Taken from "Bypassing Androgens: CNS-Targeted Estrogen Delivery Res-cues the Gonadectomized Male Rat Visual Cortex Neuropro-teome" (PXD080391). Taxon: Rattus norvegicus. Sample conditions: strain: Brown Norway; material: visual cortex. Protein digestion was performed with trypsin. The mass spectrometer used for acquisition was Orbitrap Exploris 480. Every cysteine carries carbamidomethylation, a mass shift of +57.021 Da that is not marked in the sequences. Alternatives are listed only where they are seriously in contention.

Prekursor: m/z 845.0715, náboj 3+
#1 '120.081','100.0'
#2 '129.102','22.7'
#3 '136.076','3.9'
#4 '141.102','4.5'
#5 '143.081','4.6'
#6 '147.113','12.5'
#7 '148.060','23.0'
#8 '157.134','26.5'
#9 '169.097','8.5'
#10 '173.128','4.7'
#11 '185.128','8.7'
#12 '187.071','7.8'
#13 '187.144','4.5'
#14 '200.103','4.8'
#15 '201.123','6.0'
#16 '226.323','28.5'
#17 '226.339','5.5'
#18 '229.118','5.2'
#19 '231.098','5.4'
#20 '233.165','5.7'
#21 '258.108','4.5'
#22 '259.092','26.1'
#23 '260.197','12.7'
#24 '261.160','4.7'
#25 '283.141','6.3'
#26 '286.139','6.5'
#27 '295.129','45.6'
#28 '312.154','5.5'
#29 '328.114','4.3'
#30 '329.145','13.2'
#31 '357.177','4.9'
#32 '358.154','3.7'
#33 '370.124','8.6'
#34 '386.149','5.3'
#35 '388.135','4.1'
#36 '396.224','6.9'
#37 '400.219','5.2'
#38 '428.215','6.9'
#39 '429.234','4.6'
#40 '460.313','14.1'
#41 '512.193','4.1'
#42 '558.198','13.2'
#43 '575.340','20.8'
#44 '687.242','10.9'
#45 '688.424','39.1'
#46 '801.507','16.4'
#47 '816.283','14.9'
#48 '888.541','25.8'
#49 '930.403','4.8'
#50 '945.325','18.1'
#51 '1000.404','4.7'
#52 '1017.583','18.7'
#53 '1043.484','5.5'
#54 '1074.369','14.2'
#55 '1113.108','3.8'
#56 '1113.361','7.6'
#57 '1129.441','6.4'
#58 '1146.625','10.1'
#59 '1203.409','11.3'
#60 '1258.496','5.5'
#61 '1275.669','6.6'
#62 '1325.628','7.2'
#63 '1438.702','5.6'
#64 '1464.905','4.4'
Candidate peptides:
  AAGEVMEPANLLAEEKDEDLLFE, probability 90%
PTMs: none
Precursor error: -0.6 ppm
Share of listed intensity explained: 30%
Organism: Rattus norvegicus
Measured neutral mass: 2532.193 Da
Stretches of unproven order: M6-L21
Fragment ions:
| m/z | ion |
|---|---|
| 120.081 | imm(F) |
| 295.129 | y2 |
| 148.060 | y1 |
| 329.145 | b4 |
| 396.224 | internal PANL |
| 428.215 | b5 |
| 286.139 | internal GEV |
| 283.141 | internal PAN |
| 400.219 | a5 |
| 357.177 | internal AGEV |
| 200.103 | b3 |
| 143.081 | b2 |
| 258.108 | internal AGE |
Probable co-eluting peptide: AIPAGCGDEEEEEEESILDTVLK, 3+, precursor 845.05. Ions: y1 147.113, b2 185.128, y2 260.197, y4 460.313, y5 575.340, y6 688.424, y7 801.507, y8 888.541, b10 1000.404, y9 1017.583, b11 1129.441, y10 1146.625, b12 1258.496, y11 1275.669